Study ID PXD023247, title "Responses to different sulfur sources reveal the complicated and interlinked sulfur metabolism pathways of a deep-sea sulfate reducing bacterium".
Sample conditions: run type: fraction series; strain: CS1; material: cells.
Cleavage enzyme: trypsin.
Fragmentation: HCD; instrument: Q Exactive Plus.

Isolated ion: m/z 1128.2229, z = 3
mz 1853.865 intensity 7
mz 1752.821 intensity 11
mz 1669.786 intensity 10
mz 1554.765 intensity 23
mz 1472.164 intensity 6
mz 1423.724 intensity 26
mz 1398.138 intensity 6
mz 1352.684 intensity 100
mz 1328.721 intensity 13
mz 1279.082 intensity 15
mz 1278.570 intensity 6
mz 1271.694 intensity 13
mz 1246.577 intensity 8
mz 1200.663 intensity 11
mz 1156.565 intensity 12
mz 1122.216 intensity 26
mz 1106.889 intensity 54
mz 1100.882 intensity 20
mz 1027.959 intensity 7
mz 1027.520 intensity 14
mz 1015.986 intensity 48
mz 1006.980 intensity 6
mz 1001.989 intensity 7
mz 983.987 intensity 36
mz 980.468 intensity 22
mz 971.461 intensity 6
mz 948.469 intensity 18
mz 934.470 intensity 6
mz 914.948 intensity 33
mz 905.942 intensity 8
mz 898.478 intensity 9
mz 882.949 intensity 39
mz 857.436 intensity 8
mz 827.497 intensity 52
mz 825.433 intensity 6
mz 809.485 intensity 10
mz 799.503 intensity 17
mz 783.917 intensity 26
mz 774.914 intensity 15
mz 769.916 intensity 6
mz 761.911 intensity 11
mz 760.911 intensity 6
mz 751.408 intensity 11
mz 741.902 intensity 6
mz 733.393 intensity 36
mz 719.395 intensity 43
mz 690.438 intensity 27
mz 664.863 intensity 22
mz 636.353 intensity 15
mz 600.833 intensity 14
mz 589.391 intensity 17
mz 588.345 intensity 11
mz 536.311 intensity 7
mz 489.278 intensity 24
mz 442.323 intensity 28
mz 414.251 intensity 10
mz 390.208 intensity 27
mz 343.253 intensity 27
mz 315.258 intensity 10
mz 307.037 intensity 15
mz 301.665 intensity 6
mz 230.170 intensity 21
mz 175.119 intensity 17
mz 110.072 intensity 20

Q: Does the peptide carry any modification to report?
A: Yes, this peptide has a TMT 6/10/11-plex tag on the N-terminus and oxidation on M13.

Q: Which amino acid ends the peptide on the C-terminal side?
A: Arginine, i.e. R.

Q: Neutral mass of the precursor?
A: Taking the proton mass 1.00728 off the m/z and then multiplying by 3 gives 3381.647 Da.

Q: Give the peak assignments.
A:
immonium H: 110.072
y1+: 175.119
tag ion: 230.170
a1+: 315.258
b1+: 343.253
y3+: 390.208
b5++: 414.251
b2+: 442.323
y4+: 489.278
b7++: 536.311
y5+: 588.345
b3+: 589.391
b8++: 600.833
b9++: 636.353
b10++: 664.863
b4+: 690.438
b11++: 733.393
y6+: 751.408
b12-H2O++: 774.914
b12++: 783.917
a5+: 799.503
b5-H2O+: 809.485
b5+: 827.497
b13++: 857.436
y7+: 898.478
b14-H2O++: 905.942
b14++: 914.948
b15-H2O++: 971.461
b15++: 980.468
b16-H2O++: 1006.980
b16++: 1015.986
y8+: 1027.520
prec-CH4SO+++: 1106.889
prec-H2O+++: 1122.216
y9+: 1156.565
b8+: 1200.663
y22-CH4SO++: 1246.577
b9+: 1271.694
y22++: 1278.570
y22++ M+1: 1279.082
b10+: 1328.721
y11+: 1352.684
y12+: 1423.724
y13+: 1554.765
y14+: 1669.786
y15-CH4SO+: 1752.821
y16-CH4SO+: 1853.865

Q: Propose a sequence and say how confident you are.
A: {"[+229.1629]-LVFTHPFEAGHTM[+15.9949]DMAPVEEFYVVSQR": 0.99}